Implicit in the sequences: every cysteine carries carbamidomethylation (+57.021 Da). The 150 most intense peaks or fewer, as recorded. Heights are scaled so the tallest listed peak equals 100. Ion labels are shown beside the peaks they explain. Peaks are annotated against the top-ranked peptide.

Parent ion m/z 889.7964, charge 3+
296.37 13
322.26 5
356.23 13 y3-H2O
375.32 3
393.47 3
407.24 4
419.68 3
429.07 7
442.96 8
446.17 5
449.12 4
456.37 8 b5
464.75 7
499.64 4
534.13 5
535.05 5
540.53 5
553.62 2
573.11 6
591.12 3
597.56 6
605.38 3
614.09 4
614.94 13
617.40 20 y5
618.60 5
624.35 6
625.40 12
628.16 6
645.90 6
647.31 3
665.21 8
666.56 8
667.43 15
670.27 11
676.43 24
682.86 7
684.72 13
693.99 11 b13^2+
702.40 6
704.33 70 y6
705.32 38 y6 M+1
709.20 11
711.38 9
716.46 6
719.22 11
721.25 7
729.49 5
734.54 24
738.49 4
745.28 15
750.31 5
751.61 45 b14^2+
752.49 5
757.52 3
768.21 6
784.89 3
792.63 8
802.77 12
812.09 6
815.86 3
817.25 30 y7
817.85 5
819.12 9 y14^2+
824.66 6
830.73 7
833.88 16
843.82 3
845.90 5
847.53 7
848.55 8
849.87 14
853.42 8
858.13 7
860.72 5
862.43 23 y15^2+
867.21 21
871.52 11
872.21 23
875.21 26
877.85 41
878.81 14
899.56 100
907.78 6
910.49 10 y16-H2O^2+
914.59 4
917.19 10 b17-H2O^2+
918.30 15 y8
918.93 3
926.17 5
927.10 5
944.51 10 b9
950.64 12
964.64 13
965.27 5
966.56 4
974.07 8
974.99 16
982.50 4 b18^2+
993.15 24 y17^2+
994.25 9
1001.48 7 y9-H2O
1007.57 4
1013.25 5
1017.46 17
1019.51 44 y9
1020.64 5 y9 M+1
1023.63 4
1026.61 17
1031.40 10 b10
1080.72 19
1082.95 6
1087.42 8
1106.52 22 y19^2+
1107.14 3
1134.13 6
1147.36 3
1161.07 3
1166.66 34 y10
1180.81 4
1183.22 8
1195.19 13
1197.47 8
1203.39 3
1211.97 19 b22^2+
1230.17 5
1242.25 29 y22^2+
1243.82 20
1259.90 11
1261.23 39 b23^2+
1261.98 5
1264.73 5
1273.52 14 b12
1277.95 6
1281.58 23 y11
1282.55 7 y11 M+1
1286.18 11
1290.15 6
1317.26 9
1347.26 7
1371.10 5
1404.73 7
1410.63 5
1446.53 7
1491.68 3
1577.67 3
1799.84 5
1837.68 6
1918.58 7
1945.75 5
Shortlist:
  PSTGLNLFNSNKLDFTTLSNEQVK (confidence 99%)
Formula: C117H187N31O40
Bond coverage: 15 of 23
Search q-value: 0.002
Source protein: Oligopeptide ABC transporter, substrate binding protein (oppA, F9UN51)
Residues: 251-274
Species: Lactiplantibacillus plantarum
Specificity: one end was not made by the enzyme
Order not fixed by the main ion series: P1-S2, T3-L5, N6-L7, F8-N9, N11-K12, N20-Q22

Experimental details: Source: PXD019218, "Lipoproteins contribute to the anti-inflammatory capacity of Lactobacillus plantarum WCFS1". The sample was taken from Lactiplantibacillus plantarum WCFS1. Lactobacillus plantarum WCFS1 wild type and its lgt (prolipoprotein diacylglyceryl transferase) deletion mutant were compared by proteomics of culture supernatant proteins. The aim was to see how loss of lipoprotein acylation changes the secreted proteins, including release of lipoproteins. Sample conditions: strain: WCFS1; material: culture supernatant proteins; medium: chemically defined medium; extract: TCA precipitation, SDS-PAGE gel slices; genotype: lgt deletion mutant; fraction: gel slice 2. Proteins were cut into peptides with trypsin. Mass spectrometer: LTQ Orbitrap. Fragmentation method: CID. Fragment tolerance: 0.5 m/z.